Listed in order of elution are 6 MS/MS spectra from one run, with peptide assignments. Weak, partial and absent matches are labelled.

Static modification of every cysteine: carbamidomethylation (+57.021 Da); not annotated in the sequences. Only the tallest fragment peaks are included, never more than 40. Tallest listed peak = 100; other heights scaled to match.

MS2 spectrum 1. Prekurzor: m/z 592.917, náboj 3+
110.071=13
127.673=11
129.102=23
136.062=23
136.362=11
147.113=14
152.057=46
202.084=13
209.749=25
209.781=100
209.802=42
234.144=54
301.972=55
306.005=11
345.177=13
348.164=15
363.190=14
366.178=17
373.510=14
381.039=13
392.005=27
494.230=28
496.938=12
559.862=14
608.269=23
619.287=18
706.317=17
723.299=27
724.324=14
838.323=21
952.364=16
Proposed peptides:
* EVHVGDSTNDN(+0.98)NMESK - 0.85
* EVHVGDSTNDNN(+0.98)MESK - 0.10
The doubt is over which residue is modified.
Annotation (first sequence):
110.071: imm(H)
129.102: y1-H2O
147.113: y1
234.144: y2
345.177: y3-H2O
348.164: b3-H2O
363.190: y3
366.178: b3
494.230: y4
608.269: y5
619.287: b6-H2O
706.317: b7-H2O
723.299: y6
724.324: b7
838.323: y7
952.364: y8

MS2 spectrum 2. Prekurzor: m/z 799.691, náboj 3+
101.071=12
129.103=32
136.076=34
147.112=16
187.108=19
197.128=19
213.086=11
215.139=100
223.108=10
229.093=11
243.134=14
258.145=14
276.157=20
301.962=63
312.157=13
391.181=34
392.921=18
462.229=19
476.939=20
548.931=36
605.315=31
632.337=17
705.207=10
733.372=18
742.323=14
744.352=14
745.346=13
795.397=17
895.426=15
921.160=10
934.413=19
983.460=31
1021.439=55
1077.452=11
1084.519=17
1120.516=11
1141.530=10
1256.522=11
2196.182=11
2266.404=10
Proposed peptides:
* EISVDHGSSNNN(+0.98)GTSYQTLDEK with an M+1 precursor - 0.55
* EISVDHGSSNN(+0.98)NGTSYQTLDEK with an M+1 precursor - 0.15
* EISVDHGSSN(+0.98)NNGTSYQTLDEK with an M+1 precursor - 0.15
Annotation (first sequence):
101.071: imm(Q)
129.103: y1-H2O
136.076: imm(Y)
147.112: y1
187.108: SV internal
215.139: a2
229.093: NN internal
243.134: b2
258.145: y2-H2O
276.157: y2
312.157: b3-H2O
391.181: y3
605.315: y5
733.372: y6
983.460: y8
1077.452: y20^2+
1084.519: y9
1141.530: y10

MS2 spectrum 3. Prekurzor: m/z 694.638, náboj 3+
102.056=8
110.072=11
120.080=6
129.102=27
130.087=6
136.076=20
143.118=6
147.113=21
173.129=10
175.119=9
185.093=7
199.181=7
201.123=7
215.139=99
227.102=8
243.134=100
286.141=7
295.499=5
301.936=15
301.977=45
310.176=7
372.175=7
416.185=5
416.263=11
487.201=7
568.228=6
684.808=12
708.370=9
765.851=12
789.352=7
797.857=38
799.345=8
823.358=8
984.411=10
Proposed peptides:
* IEEDPEGSGTTHLFNCM(+15.99)K with an M+1 precursor - 0.90
Annotation:
102.056: imm(E)
110.072: imm(H)
120.080: imm(F)
129.102: y1-H2O
130.087: y1-NH3
147.113: y1
215.139: a2
227.102: PE internal
243.134: b2
372.175: b3
487.201: b4
568.228: y4
684.808: y12^2+
765.851: y14-CH4SO^2+
789.352: y14-NH3^2+
797.857: y14^2+
984.411: y17^2+

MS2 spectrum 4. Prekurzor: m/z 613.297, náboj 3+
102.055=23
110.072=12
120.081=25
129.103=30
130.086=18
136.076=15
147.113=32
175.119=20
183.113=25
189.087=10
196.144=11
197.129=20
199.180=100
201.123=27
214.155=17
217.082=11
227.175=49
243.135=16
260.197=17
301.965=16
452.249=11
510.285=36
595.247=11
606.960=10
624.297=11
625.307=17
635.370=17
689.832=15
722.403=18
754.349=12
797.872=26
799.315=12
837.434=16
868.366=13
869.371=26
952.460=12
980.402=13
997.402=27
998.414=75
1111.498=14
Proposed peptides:
* QLSEEDDVRPTLYDR with an M+2 precursor - 0.70
* Q(+0.98)LSEEDDVRPTLYDR with an M+1 precursor - 0.20
Either deamidation, or the instrument picked a heavier isotope.
Annotation (first sequence):
102.055: imm(E)
136.076: imm(Y)
175.119: y1
214.155: a2
510.285: y8^2+
606.960: p-NH3^3+
625.307: y10^2+
689.832: y11^2+
754.349: y12^2+
797.872: y13^2+
799.315: b7-H2O

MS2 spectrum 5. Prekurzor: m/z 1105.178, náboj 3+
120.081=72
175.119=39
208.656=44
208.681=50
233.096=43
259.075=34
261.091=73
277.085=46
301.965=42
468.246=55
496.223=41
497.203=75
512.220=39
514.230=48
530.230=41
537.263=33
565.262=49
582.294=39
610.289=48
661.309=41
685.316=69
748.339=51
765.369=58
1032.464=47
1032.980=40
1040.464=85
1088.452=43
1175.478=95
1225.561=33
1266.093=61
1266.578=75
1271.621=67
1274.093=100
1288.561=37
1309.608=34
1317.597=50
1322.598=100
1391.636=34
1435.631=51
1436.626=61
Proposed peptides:
* EM(+15.99)LGTFSPQLEPYNHVMPEETTPSGMFAR with an M+1 precursor - 0.85
* EMLGTFSPQLEPYNHVM(+15.99)PEETTPSGMFAR with an M+1 precursor - 0.05
The doubt is over which residue is modified.
Annotation (first sequence):
120.081: imm(F)
175.119: y1
259.075: b2-H2O
277.085: b2
468.246: PQLE internal
530.230: b5-H2O
748.339: y7-NH3
765.369: y7
1032.464: y18^2+
1225.561: y11
1266.093: y22^2+
1309.608: y23^2+
1322.598: y12
1435.631: y13-H2O
1436.626: y13-NH3

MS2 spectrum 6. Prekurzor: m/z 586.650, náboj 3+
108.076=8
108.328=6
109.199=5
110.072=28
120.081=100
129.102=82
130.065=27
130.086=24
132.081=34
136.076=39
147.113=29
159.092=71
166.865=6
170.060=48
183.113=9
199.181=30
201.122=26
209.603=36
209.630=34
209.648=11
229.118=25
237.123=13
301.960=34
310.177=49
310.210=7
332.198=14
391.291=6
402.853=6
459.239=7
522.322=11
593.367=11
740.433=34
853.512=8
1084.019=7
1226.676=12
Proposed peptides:
* WSEKPEFIFALVYK with an M+1 precursor - 0.99
Annotation:
120.081: imm(F)
129.102: y1-H2O
130.086: y1-NH3
136.076: imm(Y)
147.113: y1
159.092: imm(W)
310.177: y2
332.198: IFA internal
522.322: y4
593.367: y5
740.433: y6
853.512: y7
1226.676: y10

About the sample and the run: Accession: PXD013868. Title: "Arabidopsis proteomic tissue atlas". Sample origin: Arabidopsis thaliana. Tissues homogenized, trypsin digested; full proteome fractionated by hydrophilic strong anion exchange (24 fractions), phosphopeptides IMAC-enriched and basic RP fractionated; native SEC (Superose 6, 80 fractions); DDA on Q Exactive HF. Experimental condition: strain: Columbia-0; genotype: wild type. Enzyme: trypsin. Fragment spectra were generated by HCD and measured on Q Exactive HF.